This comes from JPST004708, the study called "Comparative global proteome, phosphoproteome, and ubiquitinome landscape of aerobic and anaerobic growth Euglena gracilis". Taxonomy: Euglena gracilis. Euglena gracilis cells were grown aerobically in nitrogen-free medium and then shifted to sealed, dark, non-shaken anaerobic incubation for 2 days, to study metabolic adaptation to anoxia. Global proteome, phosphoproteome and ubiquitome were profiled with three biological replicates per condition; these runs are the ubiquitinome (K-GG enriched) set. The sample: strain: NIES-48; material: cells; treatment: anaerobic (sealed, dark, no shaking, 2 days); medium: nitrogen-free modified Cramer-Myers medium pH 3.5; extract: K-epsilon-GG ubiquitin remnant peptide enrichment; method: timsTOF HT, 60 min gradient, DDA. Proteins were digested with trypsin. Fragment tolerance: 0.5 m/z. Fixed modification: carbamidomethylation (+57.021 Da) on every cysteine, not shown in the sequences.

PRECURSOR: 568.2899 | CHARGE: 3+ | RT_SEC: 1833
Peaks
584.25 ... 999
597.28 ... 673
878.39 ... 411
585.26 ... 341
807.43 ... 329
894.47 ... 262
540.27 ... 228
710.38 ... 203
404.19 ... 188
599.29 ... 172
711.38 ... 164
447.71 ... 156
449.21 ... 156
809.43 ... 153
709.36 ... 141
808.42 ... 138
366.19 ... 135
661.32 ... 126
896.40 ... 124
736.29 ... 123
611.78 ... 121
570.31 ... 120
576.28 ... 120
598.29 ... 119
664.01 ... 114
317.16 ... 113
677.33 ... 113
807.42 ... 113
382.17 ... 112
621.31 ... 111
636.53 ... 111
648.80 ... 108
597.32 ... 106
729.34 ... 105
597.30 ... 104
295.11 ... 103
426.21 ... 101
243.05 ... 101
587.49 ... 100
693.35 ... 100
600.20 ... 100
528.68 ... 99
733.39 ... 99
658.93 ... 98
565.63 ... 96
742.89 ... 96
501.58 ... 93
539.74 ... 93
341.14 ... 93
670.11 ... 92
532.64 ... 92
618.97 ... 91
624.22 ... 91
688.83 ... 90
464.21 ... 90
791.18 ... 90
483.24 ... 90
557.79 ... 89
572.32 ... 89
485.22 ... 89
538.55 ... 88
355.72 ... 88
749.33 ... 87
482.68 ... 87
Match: HIDFAPQSPLGGGPPGR
Conf.: 99%
Alternative assignments: nothing close
Mods: none
Molecular formula: C76H115N23O22
Mass error: -6.4 ppm
Share of listed intensity explained: 50%
Backbone bonds with an ion: 11 of 16
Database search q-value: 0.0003
Protein match: 40S small subunit ribosomal protein uS4 (A0A7L5NWG6)
Protein positions: 155-171
Residues the ladder does not order: H1-D3, F4-A5, G16-R17
What each peak is: {"426.21": "y4", "483.24": "y5", "540.27": "y6", "597.28": "y7", "710.38": "y8", "355.72": "y8++", "807.43": "y9", "404.19": "y9++", "894.47": "y10", "447.71": "y10++", "366.19": "b3", "584.25": "b5", "341.14": "b6++", "809.43": "b7", "896.40": "b8", "736.29": "b15++", "878.39": "b8-H2O", "585.26": "b5 M+1", "808.42": "y9 M+1"}